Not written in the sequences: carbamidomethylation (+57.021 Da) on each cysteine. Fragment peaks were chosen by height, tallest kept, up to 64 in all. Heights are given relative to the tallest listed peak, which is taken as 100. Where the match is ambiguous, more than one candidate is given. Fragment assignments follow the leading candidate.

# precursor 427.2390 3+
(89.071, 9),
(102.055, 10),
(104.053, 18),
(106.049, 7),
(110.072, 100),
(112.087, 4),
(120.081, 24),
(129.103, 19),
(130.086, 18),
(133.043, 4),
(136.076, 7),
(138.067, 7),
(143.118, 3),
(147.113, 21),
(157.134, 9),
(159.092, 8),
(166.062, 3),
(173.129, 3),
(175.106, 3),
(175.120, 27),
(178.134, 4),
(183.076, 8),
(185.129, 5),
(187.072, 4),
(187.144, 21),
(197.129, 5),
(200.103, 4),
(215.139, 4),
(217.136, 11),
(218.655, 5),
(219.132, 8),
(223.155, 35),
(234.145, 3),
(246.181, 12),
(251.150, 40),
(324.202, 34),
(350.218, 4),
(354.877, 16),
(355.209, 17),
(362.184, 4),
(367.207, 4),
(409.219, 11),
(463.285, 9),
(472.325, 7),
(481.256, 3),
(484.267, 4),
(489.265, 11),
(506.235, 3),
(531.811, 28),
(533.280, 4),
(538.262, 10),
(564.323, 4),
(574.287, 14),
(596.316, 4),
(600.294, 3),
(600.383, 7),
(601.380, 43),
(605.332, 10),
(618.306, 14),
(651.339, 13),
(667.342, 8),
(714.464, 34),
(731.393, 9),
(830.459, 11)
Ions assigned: 147.113 [y1]; 246.181 [y2]; 489.265 [y5]; 618.306 [y6]; 731.393 [y7]; 830.459 [y8]; 484.267 [y9++]; 200.103 [b2]; 129.103 [y1-H2O]; 130.086 [y1-NH3]; 600.294 [y6-H2O]; 596.316 [y11-NH3++]; 183.076 [b2-NH3]; 350.218 [IHV internal]; 102.055 [imm. E]; 110.072 [imm. H]
Proposed sequence: AQIHVLEGGEVK
Chance of being right: 99%
Calculated monoisotopic mass: 1278.6932 Da | Precursor mass error: +1.5 ppm | Intensity explained: 31% | Cleavages seen: 8 of 11 | Taxon: Mus musculus | Neutral mass: 1278.695 Da | Residues the ladder does not order: A1-Q2, G8-E10

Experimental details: In terms of species, the sample is from Mus musculus. The sample: strain: EMT6; tumor type: breast cancer; extract: membrane-enriched fraction. The protease used was trypsin. Instrument: Q Exactive (fragmentation by HCD).